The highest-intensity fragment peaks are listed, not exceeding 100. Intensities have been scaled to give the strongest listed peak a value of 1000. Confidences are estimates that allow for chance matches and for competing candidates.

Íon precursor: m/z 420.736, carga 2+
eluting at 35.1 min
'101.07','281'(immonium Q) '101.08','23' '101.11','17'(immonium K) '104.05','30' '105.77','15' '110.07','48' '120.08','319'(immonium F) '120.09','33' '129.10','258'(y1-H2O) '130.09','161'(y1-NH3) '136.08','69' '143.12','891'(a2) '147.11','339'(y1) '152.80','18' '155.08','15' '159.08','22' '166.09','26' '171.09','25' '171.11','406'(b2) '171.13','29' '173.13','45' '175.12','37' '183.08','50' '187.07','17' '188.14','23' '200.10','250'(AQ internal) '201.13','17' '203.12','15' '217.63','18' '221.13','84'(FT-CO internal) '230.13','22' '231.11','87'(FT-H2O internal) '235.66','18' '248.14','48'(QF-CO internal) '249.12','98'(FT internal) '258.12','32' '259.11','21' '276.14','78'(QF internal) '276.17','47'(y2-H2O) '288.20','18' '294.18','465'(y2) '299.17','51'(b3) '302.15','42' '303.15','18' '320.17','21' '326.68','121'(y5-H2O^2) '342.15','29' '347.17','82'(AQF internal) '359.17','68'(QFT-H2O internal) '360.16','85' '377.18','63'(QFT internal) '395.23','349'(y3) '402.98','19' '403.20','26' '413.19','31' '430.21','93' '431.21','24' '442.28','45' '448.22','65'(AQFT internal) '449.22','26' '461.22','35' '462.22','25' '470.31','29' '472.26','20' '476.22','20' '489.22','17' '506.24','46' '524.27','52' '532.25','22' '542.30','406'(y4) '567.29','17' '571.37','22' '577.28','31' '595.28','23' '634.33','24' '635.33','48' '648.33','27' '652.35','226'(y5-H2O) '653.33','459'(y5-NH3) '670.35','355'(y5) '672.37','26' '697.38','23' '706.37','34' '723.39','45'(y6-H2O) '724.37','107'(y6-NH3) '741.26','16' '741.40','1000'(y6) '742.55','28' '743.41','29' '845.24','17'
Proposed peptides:
  VAQFTFK - high, 99%
Modified residues: none; Monoisotopic mass: 839.4541 Da; Explained intensity: 80%; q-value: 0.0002; Taxon: Saccharomyces cerevisiae; Measured neutral mass: 839.457 Da; Stretches of unproven order: none

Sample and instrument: The sample was taken from Saccharomyces cerevisiae. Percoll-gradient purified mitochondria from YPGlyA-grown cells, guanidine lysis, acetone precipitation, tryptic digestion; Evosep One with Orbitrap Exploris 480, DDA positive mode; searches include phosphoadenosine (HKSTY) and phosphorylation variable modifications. Sample details: material: mitochondria; genotype: fmp40 deletion; method: Orbitrap Exploris 480, DDA positive mode. Cleaved with trypsin. Frag. method: HCD.